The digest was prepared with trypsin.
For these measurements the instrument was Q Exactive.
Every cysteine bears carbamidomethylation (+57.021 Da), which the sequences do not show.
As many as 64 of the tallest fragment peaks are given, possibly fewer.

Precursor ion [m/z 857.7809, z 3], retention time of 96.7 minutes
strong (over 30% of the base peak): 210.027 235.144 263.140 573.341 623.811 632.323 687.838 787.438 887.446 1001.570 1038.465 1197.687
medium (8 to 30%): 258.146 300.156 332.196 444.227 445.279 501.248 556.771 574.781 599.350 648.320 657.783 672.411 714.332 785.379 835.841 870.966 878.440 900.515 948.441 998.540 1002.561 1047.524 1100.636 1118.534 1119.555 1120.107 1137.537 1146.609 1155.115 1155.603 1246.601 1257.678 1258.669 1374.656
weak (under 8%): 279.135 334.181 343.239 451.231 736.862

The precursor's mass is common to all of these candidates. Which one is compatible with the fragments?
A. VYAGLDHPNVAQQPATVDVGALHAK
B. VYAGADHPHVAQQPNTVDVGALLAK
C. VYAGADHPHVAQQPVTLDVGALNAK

Final answer: C, VYAGADHPHVAQQPVTLDVGALNAK. Looking at matched b and y ions, we get 3 for A, 13 for B and 20 for C.

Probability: 99%
What each peak is:
a2 235.144
b2 263.140
y3 332.196
b3 334.181
b5-H2O 444.227
y4 445.279
y6 573.341
y12^2 599.350
b12^2 623.811
y7 672.411
b13^2 687.838
b7 714.332
y8 787.438
y9 900.515
b9 948.441
y10 1001.570
b10 1047.524
y11 1100.636
b11 1118.534
y23-NH3^2 1146.609
y23^2 1155.115
y12 1197.687
b12 1246.601
b13 1374.656